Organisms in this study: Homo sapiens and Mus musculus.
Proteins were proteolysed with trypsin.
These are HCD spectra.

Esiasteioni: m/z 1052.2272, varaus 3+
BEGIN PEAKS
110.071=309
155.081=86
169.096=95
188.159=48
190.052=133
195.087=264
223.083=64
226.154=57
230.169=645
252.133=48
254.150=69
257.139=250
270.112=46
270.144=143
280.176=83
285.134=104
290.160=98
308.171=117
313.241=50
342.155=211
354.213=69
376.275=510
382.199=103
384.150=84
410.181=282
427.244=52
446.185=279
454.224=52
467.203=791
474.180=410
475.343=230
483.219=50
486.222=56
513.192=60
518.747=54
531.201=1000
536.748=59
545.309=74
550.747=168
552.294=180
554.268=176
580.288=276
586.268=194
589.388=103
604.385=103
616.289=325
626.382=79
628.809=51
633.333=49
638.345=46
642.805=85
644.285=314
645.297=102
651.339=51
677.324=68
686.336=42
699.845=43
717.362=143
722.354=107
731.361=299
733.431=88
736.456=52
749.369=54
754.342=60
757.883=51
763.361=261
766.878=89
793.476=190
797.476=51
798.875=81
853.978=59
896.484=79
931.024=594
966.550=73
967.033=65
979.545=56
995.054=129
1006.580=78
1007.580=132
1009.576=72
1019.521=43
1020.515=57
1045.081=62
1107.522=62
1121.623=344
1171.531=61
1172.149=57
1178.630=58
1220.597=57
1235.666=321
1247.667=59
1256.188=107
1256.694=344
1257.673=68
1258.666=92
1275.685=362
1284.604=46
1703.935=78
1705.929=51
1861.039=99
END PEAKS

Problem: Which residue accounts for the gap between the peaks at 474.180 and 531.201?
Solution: The difference is 57.021, which corresponds to glycine (G), residue mass 57.021.

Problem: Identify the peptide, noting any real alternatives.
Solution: (ac)-M(ox)FHGIPATPGVGAPGNK(tmt)PELYEEVK(tmt) 0.99

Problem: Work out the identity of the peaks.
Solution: 376.28: y1; 475.34: y2; 604.39: y3; 733.43: y4; 896.48: y5; 1009.58: y6; 1235.67: y8; 1861.04: y12; 931.02: y12^2+; 966.55: y13^2+; 995.05: y14^2+; 1121.62: y17^2+; 1172.15: y18^2+; 1256.19: y20^2+; 190.05: b1; 474.18: b3; 531.20: b4; 644.29: b5; 410.18: b3-64; 467.20: b4-64; 513.19: b4-18; 580.29: b5-64; 446.19: a3; 616.29: a5; 252.13: int. PAT-18; 254.15: int. PGV; 270.14: int. PAT; 308.17: int. HGI; 342.16: int. FHG; 626.38: int. PGNK(tmt); 110.07: imm H; 230.17: tag ion

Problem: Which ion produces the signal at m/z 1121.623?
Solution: That peak, m/z 1121.623, is y17^2+: the last 17 residues (PGVGAPGNKPELYEEVK), charge 2+.